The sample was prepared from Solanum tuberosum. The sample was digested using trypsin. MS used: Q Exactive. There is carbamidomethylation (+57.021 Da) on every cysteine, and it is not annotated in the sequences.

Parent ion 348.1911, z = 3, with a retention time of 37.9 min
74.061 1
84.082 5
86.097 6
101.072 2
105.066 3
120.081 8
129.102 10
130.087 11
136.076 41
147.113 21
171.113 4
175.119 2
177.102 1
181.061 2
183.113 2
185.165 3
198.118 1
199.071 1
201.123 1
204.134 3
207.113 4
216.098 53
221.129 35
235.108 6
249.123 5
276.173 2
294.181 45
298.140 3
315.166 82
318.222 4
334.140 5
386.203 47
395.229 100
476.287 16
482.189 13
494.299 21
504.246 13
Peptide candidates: {"SQVAYVTFK": "99%"}
Elemental formula: C49H75N11O14 | Calculated mass: 1041.5495 Da | Matched intensity: 91% | Bond coverage: 7 of 8 | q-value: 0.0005 | Measured neutral mass: 1041.551 Da
Peaks accounted for: 395.229: y(3), 315.166: b(3), 216.098: b(2), 386.203: b(4), 294.181: y(2), 136.076: imm Y, 221.129: TF-CO internal, 147.113: y(1), 494.299: y(4), 476.287: y(4)-H2O, 130.087: y(1)-NH3, 129.102: y(1)-H2O, 120.081: imm F, 235.108: AY internal, 84.082: imm K-NH3, 249.123: TF internal, 207.113: AY-CO internal, 171.113: VA internal, 298.140: b(3)-NH3, 276.173: y(2)-H2O, 101.072: imm Q, 183.113: VT-H2O internal, 74.061: y(1)++, 199.071: b(2)-NH3, 198.118: y(3)++, 201.123: VT internal